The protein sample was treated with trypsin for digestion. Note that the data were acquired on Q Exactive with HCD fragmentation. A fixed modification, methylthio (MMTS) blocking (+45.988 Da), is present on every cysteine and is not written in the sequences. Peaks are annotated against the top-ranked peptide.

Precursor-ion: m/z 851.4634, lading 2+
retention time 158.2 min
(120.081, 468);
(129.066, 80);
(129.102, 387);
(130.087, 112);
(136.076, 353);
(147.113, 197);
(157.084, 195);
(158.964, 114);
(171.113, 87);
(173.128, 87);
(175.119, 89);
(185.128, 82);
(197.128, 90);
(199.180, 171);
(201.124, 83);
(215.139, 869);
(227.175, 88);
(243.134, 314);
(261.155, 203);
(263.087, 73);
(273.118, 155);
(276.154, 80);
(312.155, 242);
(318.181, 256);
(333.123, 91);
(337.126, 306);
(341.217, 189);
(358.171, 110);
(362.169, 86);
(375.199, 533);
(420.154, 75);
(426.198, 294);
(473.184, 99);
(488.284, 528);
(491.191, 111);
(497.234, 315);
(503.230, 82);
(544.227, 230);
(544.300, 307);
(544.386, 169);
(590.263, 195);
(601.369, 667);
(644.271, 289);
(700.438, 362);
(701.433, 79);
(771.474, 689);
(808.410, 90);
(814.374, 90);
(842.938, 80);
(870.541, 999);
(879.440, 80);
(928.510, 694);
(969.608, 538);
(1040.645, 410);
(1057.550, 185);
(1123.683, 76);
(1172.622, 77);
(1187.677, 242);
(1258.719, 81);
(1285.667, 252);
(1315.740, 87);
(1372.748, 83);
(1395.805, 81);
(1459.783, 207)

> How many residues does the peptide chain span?
Residues: 17.

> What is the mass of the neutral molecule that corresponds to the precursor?
In daltons, 1700.912, from (m/z − 1.00728) × 2.

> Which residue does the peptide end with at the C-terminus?
Lysine [K].

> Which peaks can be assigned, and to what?
147.113 = y1 +K, 261.155 = y2 +N, 375.199 = y3 +N, 488.284 = y4 +L, 601.369 = y5 +L, 700.438 = y6 +V, 771.474 = y7 +A, 870.541 = y8 +V, 969.608 = y9 +V, 1040.645 = y10 +A, 1187.677 = y11 +M[+15.9949], 1258.719 = y12 +A, 1315.740 = y13 +G, 1372.748 = y14 +G, 1459.783 = y15 +S, 243.134 = b2 +EI, 129.102 = y1-H2O, 130.087 = y1-NH3, 358.171 = y3-NH3, 1123.683 = y11-CH4SO, 312.155 = b3-H2O, 426.198 = b5-H2O, 497.234 = b6-H2O, 644.271 = b7-H2O, 814.374 = b9-H2O, 215.139 = a2, 129.066 = int(GA), 171.113 = int(AV), 173.128 = int(IS-CO), 199.180 = int(LL-CO), 201.124 = int(IS), 227.175 = int(LL), 273.118 = int(SGGA), 333.123 = int(GGAM[+15.9949]), 341.217 = int(LLN)

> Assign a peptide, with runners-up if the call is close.
#1 EISGGAM[+15.9949]AVVAVLLNNK: 0.99

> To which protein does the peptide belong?
TGF-beta-activated kinase 1 and MAP3K7-binding protein 1 (TAB1, Q15750), residues 161 to 177.

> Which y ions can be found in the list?
y1, y2, y3, y4, y5, y6, y7, y8, y9, y10, y11, y12, y13, y14 and y15.

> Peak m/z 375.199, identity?
The peak at m/z 375.199 belongs to y3, i.e. the last 3 residues (NNK), charge 1+.